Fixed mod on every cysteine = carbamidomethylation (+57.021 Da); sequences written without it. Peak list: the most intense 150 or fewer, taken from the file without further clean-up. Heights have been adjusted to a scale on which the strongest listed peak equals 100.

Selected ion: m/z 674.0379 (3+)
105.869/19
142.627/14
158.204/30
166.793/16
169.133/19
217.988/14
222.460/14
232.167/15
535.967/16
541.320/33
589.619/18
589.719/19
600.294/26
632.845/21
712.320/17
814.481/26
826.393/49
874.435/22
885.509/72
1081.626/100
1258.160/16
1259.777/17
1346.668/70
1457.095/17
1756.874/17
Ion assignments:
y7 814.48
y8 +A 885.51
y10 +PV 1081.63
y10^2 541.32
b5 600.29
b7 +PE 826.39
Interpretation: HAPFFPELPVADQVALLR (strong)
Elemental formula: C96H146N24O24; Backbone bonds with an ion: 5 of 17; Source protein: Nuclear receptor subfamily 2 group F member 6 (NR2F6, P10588); Neutral mass: 2019.092 Da

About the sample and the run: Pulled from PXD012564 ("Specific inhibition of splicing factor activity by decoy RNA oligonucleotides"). The sample was obtained from Homo sapiens. Conditions of this sample: strain: HEK293; material: nuclear extract; extract: biotinylated RNA oligonucleotide pull-down. Digestion: trypsin. Recorded on Q Exactive. Processing: isotope clusters collapsed and converted to charge 1; other peaks left as measured.